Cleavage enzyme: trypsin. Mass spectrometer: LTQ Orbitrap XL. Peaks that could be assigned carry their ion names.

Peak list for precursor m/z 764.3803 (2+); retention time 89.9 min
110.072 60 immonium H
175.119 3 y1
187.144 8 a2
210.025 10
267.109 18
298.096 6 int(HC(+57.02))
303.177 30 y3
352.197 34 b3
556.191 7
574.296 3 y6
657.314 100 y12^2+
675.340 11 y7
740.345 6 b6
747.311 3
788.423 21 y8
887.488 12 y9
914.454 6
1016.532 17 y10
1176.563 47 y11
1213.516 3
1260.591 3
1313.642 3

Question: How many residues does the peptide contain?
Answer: Residue count: 14.

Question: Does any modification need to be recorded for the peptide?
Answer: Yes, the peptide bears carbamidomethylation on C4.

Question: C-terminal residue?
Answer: Arginine (R).

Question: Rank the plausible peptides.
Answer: TIHC(+57.02)EVLTGVDGAR
Match confidence: confident, 99%
Competing matches: nothing close